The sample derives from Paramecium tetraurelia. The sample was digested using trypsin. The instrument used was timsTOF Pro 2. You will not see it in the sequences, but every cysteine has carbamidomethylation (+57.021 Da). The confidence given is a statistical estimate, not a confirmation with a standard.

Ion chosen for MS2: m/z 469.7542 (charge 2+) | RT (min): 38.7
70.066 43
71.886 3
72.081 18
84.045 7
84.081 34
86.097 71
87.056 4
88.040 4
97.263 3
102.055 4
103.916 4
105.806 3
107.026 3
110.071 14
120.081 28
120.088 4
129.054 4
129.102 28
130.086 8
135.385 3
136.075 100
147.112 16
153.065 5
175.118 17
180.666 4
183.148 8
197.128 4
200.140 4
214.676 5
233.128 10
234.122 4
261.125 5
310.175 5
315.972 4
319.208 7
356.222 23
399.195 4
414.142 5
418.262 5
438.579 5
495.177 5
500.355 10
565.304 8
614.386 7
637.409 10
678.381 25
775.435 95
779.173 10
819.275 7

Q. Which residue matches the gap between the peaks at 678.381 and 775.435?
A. The spacing of 97.054 matches proline (P), whose residue mass is 97.053.

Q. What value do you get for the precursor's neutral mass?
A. 937.494 Da, where the mass equals 2 times (m/z − 1.00728).

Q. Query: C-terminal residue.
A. K, lysine.

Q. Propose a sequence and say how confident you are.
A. YPLM(ox)LGTK
Assignment confidence: 98%

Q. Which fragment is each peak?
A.
70.07 → immonium P
84.08 → immonium K-NH3
86.10 → immonium L/I
129.10 → y1-H2O
130.09 → y1-NH3
136.08 → immonium Y
147.11 → y1
233.13 → a2
261.13 → b2
418.26 → y4
565.30 → y5
614.39 → y6-CH4SO
678.38 → y6
775.44 → y7

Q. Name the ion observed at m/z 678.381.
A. Ion: y6. m/z: 678.381. Corresponds to the last 6 residues (LMLGTK), charge 1+.

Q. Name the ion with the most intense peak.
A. That peak, m/z 136.075, is immonium Y: the immonium ion of tyrosine.